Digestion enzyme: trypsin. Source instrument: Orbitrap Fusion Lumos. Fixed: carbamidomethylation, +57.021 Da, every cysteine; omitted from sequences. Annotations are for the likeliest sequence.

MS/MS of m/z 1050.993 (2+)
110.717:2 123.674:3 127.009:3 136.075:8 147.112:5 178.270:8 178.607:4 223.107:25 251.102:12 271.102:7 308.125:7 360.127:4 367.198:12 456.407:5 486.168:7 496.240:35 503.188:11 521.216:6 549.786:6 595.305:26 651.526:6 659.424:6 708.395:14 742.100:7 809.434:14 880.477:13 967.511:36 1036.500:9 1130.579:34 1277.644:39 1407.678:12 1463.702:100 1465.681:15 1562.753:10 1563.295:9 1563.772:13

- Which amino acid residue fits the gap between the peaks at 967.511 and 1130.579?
  A difference of 163.068 is observed; it matches tyrosine (Y), residue mass 163.063.

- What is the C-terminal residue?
  K, that is, lysine.

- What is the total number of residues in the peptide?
  20 residues long.

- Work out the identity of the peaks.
  147.112: y1, 367.198: y3, 496.240: y4, 595.305: y5, 708.395: y6, 809.434: y7, 880.477: y8, 967.511: y9, 1130.579: y10, 1277.644: y11, 1463.702: y13, 1562.753: y14, 251.102: b2, 308.125: b3, 223.107: a2, 136.075: imm Y

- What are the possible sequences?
  SYGSGSVGEFYSATLVEGYK
Estimated confidence: near certain, 99%
Alternatives: nothing close

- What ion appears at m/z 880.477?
  Assignment for m/z 880.477: y8, i.e. the last 8 residues (ATLVEGYK), charge 1+.

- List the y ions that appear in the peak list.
  y1, y3, y4, y5, y6, y7, y8, y9, y10, y11, y13 and y14.

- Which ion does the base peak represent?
  Peak m/z 1463.702 -> y13: the last 13 residues (GEFYSATLVEGYK), charge 1+.

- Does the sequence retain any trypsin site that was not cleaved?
  The peptide contains none.